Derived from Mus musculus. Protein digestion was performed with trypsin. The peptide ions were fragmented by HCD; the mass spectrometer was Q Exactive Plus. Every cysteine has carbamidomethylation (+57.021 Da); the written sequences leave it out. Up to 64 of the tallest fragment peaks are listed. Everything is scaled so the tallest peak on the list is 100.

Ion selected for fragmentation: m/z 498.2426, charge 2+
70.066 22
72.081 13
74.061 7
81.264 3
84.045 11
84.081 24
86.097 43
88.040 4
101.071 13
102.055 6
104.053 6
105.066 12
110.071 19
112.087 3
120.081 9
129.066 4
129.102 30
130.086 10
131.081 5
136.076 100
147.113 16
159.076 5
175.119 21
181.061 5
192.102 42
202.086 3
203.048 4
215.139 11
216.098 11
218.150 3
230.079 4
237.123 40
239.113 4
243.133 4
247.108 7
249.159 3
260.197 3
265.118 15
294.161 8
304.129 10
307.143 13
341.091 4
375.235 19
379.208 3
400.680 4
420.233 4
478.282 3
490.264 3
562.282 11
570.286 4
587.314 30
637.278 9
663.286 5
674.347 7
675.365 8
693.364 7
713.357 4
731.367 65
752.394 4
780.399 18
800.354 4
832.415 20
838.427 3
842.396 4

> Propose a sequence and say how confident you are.
YTGSPDSLR (almost certain)

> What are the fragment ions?
70.066 imm P; 74.061 imm T; 86.097 imm L/I; 88.040 imm D; 112.087 imm R-NH3; 131.081 internal TG-CO; 136.076 imm Y; 159.076 internal TG; 175.119 y1; 237.123 a2; 247.108 b2-H2O; 265.118 b2; 294.161 y5++; 304.129 b3-H2O; 375.235 y3; 490.264 y4; 570.286 y5-NH3; 587.314 y5; 674.347 y6; 713.357 y7-H2O; 731.367 y7; 832.415 y8